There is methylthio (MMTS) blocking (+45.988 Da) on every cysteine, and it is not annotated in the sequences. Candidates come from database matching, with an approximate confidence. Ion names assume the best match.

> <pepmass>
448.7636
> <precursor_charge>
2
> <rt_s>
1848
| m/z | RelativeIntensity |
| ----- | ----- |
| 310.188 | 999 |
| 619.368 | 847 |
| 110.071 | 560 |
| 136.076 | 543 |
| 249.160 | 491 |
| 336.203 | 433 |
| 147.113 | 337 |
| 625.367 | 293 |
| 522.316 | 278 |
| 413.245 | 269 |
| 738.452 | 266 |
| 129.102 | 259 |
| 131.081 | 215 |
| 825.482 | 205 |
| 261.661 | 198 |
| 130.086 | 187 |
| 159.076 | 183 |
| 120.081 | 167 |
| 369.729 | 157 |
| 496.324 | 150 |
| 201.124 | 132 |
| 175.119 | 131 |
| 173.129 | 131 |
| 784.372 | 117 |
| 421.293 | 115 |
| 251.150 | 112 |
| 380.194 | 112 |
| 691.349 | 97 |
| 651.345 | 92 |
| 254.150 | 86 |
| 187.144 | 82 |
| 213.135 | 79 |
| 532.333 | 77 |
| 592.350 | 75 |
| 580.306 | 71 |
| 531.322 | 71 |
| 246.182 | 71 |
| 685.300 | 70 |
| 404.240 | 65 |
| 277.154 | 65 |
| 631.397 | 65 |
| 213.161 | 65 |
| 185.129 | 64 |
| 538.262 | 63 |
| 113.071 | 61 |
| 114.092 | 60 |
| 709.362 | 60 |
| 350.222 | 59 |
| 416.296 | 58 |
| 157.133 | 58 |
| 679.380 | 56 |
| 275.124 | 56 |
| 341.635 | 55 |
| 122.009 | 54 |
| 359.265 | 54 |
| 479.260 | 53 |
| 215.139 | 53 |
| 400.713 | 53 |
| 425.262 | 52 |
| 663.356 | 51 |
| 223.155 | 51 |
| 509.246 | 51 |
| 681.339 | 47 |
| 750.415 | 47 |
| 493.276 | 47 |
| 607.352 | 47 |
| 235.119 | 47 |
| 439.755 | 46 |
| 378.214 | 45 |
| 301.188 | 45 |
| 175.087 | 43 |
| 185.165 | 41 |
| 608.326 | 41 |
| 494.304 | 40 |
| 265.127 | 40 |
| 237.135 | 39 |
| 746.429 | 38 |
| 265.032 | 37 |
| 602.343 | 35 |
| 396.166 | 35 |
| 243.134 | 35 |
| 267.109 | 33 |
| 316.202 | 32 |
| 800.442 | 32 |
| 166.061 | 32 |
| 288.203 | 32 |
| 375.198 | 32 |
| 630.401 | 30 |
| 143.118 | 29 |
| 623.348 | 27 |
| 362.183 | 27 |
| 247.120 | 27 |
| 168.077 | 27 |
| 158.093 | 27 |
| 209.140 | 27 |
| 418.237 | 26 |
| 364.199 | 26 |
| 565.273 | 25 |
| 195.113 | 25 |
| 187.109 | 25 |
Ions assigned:
  147.113 y1 +K
  246.182 y2 +V
  359.265 y3 +L
  496.324 y4 +H
  625.367 y5 +E
  738.452 y6 +L
  369.729 y6²⁺
  825.482 y7 +S
  413.245 y7²⁺
  159.076 b2 +AS
  538.262 b5 +LEH
  651.345 b6 +L
  750.415 b7 +V
  129.102 y1-H2O
  130.086 y1-NH3
  607.352 y5-H2O
  404.240 y7-H2O²⁺
  254.150 b3-H2O
  131.081 a2
  623.348 a6
  439.755 precursor-H2O²⁺
  362.183 internal LEH-H2O
  380.194 internal LEH
  479.260 internal EHLV
  493.276 internal LEHL
  110.071 immonium H
Proposed peptide: ASLEHLVK, 0.99
Modifications: none
Chemical formula: C40H69N11O12
Monoisotopic mass: 895.5127 Da
Matched intensity: 34%
Backbone bonds with an ion: 7 of 7
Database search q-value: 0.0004
Protein's organism: Rattus norvegicus
Observed mass: 895.513 Da
Order not fixed by the main ion series: none

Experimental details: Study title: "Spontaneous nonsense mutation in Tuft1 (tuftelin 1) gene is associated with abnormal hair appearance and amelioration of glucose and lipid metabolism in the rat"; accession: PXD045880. Biological source: Rattus norvegicus. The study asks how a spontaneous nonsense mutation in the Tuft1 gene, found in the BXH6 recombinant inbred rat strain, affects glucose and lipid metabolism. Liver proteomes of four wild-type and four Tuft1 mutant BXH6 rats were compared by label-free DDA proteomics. Conditions of this sample: strain: BXH6 recombinant inbred; material: liver; genotype: wild type. The protease here was trypsin. Instrument: Orbitrap Exploris 480, HCD.